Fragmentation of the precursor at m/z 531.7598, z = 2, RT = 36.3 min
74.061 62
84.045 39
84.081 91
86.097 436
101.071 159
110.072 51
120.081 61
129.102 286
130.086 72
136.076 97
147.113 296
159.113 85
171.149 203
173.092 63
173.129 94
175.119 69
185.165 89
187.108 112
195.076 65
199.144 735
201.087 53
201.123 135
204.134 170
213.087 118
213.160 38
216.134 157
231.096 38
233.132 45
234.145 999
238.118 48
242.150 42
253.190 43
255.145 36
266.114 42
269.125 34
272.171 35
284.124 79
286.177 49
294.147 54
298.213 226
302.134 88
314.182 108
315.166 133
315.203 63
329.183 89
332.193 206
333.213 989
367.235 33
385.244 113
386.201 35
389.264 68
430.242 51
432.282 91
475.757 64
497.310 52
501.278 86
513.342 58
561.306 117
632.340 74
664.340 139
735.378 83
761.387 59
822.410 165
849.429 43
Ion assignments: 147.113: y1 +K | 632.340: y5 | 761.387: y6 +E | 231.096: b2 +TE | 302.134: b3 +A | 129.102: y1-H2O | 130.086: y1-NH3 | 201.123: y2-NH3 | 213.087: b2-H2O | 284.124: b3-H2O | 74.061: a1 | 84.045: imm E-H2O | 84.081: imm K-NH3 | 86.097: imm L/I
Candidates, best first: {"TEAELDWAK": "99%"}
Modifications: none | Formula: C47H71N11O17 | Monoisotopic mass: 1061.5029 Da | Precursor mass error: +2.0 ppm | Intensity explained: 22% | Cleavages seen: 4 of 8 | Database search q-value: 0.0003 | Protein: Uncharacterized protein (Esi_0281_0033, D8LK70) | Species: Ectocarpus siliculosus | Observed mass: 1061.505 Da | Order not fixed by the main ion series: T1-E2, L5-A8
Probably mixed in: GAISAYASAPR (2+, m/z 532.28): 175.119: y1 | 242.150: b3 | 272.171: y2 | 329.183: b4 | 430.242: y4 | 501.278: y5 | 664.340: y6 | 735.378: y7 | 822.410: y8

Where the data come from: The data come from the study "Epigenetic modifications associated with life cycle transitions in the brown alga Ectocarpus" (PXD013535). Sample: Ectocarpus siliculosus. The sample: strain: Ec32; material: histones from isolated nuclei; extract: acid-extracted histones, SDS-PAGE gel band, protease digest. For digestion, trypsin was used. Acquisition: HCD on Q Exactive HF-X.